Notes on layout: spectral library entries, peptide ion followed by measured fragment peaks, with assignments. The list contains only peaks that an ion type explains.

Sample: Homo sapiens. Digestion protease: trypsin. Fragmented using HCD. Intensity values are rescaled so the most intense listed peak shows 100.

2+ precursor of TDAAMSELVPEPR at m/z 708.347
m/z 175.119, Int. 3 [y1]; m/z 217.082, Int. 11 [b2]; m/z 272.172, Int. 17 [y2]; m/z 288.120, Int. 19 [b3]; m/z 341.148, Int. 3 [b4-H2O]; m/z 359.156, Int. 19 [b4]; m/z 472.186, Int. 5 [b5-H2O]; m/z 490.197, Int. 11 [b5];
m/z 498.268, Int. 100 [y4]; m/z 577.231, Int. 3 [b6]; m/z 597.337, Int. 34 [y5]; m/z 706.269, Int. 7 [b7]; m/z 710.420, Int. 21 [y6]; m/z 819.356, Int. 15 [b8]; m/z 839.463, Int. 12 [y7]; m/z 900.417, Int. 8 [b9-H2O];
m/z 918.424, Int. 19 [b9]; m/z 926.495, Int. 44 [y8]; m/z 1057.539, Int. 23 [y9]; m/z 1128.568, Int. 9 [y10]; m/z 1199.612, Int. 3 [y11]
ID confidence: firm, 99%

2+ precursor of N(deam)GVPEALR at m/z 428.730
m/z 145.061, Int. 2 [a2]; m/z 173.056, Int. 7 [b2]; m/z 175.119, Int. 6 [y1]; m/z 199.108, Int. 3 [int. PE-CO]; m/z 227.103, Int. 10 [int. PE]; m/z 244.129, Int. 14 [a3]; m/z 272.124, Int. 5 [b3]; m/z 284.166, Int. 1 [y5-H2O(2+)];
m/z 293.172, Int. 50 [y5(2+)]; m/z 298.140, Int. 3 [int. PEA]; m/z 359.240, Int. 13 [y3]; m/z 488.283, Int. 12 [y4]; m/z 567.326, Int. 1 [y5-H2O]; m/z 568.312, Int. 3 [y5-NH3]; m/z 585.336, Int. 100 [y5]; m/z 684.399, Int. 1 [y6]
ID confidence: firm, 99%

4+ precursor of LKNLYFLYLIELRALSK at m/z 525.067
m/z 120.081, Int. 45 [Imm-F]; m/z 129.102, Int. 19 [y1-H2O]; m/z 130.087, Int. 6 [y1-NH3]; m/z 136.076, Int. 100 [Imm-Y]; m/z 147.113, Int. 7 [y1]; m/z 199.181, Int. 13 [int. LI-CO]; m/z 200.140, Int. 7 [int. NL-CO]; m/z 216.135, Int. 4 [y2-H2O];
m/z 227.175, Int. 2 [int. LI]; m/z 228.134, Int. 4 [int. NL]; m/z 233.165, Int. 10 [int. FL-CO]; m/z 234.145, Int. 16 [y2]; m/z 242.185, Int. 2 [b2]; m/z 249.160, Int. 55 [int. LY-CO]; m/z 261.160, Int. 6 [int. FL]; m/z 277.155, Int. 26 [int. LY];
m/z 283.144, Int. 5 [int. YF-CO]; m/z 311.139, Int. 2 [int. YF]; m/z 339.203, Int. 2 [b3-NH3]; m/z 344.229, Int. 6 [y6(2+)]; m/z 356.227, Int. 4 [b3]; m/z 390.238, Int. 5 [int. LYL]; m/z 391.196, Int. 10 [int. NLY]; m/z 408.749, Int. 5 [y7(2+)];
m/z 424.222, Int. 5 [int. LYF]; m/z 465.293, Int. 31 [y8(2+)]; m/z 469.312, Int. 2 [b4]; m/z 519.292, Int. 5 [b8-H2O(2+)]; m/z 521.835, Int. 24 [y9(2+)]; m/z 574.367, Int. 4 [y5]; m/z 603.366, Int. 25 [y10(2+)]; m/z 632.377, Int. 5 [b5];
m/z 659.907, Int. 7 [y11(2+)]; m/z 669.445, Int. 5 [y6-H2O]; m/z 687.451, Int. 27 [y6]; m/z 779.441, Int. 13 [b6]; m/z 798.484, Int. 7 [y7-H2O]; m/z 816.494, Int. 40 [y7]; m/z 911.575, Int. 4 [y8-H2O]; m/z 929.576, Int. 30 [y8];
m/z 1042.662, Int. 10 [y9]; m/z 1205.734, Int. 4 [y10]
ID confidence: firm, 99%